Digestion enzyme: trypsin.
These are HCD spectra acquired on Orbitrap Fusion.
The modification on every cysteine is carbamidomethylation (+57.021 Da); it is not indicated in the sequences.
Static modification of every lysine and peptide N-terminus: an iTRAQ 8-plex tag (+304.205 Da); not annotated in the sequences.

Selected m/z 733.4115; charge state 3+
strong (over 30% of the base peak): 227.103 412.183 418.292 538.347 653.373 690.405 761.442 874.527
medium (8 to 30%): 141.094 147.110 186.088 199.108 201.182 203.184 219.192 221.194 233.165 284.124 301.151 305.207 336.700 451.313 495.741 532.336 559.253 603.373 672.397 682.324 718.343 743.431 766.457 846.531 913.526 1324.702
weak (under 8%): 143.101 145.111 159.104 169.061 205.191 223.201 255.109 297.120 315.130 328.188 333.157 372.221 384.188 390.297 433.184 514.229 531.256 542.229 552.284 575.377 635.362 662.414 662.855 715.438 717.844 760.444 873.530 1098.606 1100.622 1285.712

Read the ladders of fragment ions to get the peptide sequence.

For precursor m/z 733.4115 and charge 3+: neutral mass 2197.213 Da.

We read the y series from the C-terminus, starting from water plus a proton (19.018):
y1 451.313: +432.295 = K(+304.21)
y2 538.347: +87.034 = S
y3 653.373: +115.026 = D
y4 766.457: +113.084 = L/I
y5 913.526: +147.069 = F
y7 1098.606: +185.080 = a gap that could be A + N, or G + Q
y9 1324.702: +226.096 = a gap that could be E + P
End of the y ladder to MH+: 873.52 = a gap that this step does not resolve

b series read N-terminus first; origin at a proton (1.007):
b1 418.292: +417.285 = L/I with the terminal +304.21
b2 532.336: +114.044 = N
b3 603.373: +71.037 = A
b4 690.405: +87.032 = S
b5 761.442: +71.037 = A
b6 874.527: +113.085 = L/I
b8 1100.622: +226.095 = a gap that could be E + P

Reading, N- to C-terminus: LNASAL(226.095 Da)(185.080 Da)FLDSK (unresolved stretches are given as masses). Each L may be isoleucine.

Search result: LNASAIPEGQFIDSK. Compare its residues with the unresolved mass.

226.095 = PE (calculated 226.095)
185.080 = GQ (calculated 185.080)
Total: 2197.220 Da calculated, 2197.213 Da from the precursor.

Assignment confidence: very strong, 99%
Peak assignments:
| m/z | ion |
|---|---|
| 761.442 | b_5 |
| 874.527 | b_6 |
| 653.373 | y_3 |
| 538.347 | y_2 |
| 412.183 | internal PEGQ |
| 227.103 | internal PE |
| 418.292 | b_1 |
| 690.405 | b_4 |
| 743.431 | b_5-H2O |
| 766.457 | y_4 |
| 672.397 | b_4-H2O |
| 451.313 | y_1 |
| 532.336 | b_2 |
| 603.373 | b_3 |
| 199.108 | internal PE-CO |
| 284.124 | internal PEG |
| 913.526 | y_5 |
| 186.088 | internal NA |
| 846.531 | a_6 |
| 1324.702 | y_9 |
| 1098.606 | y_7 |
| 297.120 | internal EGQ-H2O |
| 575.377 | a_3 |
| 635.362 | y_3-H2O |
| 662.855 | y_9(2+) |
| 315.130 | internal EGQ |
| 1100.622 | b_8 |
| 390.297 | a_1 |
| 662.414 | a_4 |